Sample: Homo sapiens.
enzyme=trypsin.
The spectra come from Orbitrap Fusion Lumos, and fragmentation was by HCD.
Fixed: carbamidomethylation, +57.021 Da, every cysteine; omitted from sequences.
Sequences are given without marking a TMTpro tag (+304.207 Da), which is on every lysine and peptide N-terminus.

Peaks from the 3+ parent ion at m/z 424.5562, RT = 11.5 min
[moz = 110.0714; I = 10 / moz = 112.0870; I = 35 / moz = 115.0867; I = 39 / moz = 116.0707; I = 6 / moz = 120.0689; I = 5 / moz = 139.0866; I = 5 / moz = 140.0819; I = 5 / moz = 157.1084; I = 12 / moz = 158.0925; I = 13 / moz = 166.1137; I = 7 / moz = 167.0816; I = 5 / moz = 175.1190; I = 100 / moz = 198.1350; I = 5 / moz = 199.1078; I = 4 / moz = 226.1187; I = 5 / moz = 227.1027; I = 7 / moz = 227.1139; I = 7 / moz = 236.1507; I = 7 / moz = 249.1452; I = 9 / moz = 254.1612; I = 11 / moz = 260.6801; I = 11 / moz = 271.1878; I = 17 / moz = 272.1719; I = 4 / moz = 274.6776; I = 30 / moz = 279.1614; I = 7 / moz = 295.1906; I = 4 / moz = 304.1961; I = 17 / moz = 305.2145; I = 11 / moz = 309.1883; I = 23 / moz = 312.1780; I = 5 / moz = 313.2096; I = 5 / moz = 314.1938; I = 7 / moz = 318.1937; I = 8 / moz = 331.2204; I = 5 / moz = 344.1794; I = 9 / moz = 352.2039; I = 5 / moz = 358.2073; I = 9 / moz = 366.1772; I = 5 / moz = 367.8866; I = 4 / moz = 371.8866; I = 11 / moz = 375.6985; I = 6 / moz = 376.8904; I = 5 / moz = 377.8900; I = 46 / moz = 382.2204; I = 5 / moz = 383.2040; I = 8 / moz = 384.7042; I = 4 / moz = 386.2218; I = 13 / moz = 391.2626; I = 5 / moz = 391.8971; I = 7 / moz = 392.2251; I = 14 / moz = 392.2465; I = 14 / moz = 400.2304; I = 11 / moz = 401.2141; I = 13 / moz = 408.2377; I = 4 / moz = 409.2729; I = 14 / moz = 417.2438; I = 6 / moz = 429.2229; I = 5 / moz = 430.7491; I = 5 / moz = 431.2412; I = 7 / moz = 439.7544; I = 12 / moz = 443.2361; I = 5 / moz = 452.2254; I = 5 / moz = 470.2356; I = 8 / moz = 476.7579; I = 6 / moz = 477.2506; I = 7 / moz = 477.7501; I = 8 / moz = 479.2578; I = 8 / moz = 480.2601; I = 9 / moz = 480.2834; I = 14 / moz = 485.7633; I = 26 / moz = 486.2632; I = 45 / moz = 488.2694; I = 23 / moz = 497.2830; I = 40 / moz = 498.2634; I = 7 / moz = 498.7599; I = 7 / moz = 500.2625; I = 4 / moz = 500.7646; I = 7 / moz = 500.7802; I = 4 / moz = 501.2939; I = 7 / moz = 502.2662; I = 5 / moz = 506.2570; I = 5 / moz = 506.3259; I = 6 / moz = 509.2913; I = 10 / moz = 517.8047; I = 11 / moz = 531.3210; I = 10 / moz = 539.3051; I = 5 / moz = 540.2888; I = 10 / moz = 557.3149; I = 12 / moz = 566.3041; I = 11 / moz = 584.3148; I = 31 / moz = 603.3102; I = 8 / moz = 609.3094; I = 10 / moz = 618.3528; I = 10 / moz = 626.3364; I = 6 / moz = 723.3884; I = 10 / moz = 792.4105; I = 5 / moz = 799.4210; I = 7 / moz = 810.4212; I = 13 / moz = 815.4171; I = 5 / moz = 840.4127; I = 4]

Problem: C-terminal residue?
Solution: R, that is, arginine.

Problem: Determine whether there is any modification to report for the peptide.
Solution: Yes; phosphorylation on S3.

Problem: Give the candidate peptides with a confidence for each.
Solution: SRS[Phospho]PERR [99%]

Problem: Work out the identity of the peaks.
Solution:
Imm-R-NH3 112.0870
y1-H2O 157.1084
y1-NH3 158.0925
y2^2+ 166.1137
y1 175.1190
b2^2+ 274.6776
y4^2+ 279.1614
cleaved tag 305.2145
b3-H3PO4^2+ 309.1883
y2-H2O 313.2096
y2-NH3 314.1938
y2 331.2204
internal PER 383.2040
p-H3PO4^3+ 391.8971
b1 392.2465
y3-NH3 443.2361
b2-NH3 531.3210
y4-H2O 539.3051
y4-NH3 540.2888
y4 557.3149
y5-H3PO4 626.3364

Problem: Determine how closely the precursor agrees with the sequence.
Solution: 0.0 ppm, based on a calculated m/z of 424.5562.

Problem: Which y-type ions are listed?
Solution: y1, y2 and y4.

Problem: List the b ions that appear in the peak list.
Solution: b1 and b2.

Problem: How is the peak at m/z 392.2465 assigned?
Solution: Ion b1 is the peak at m/z 392.2465: the first residue (S), charge 1+.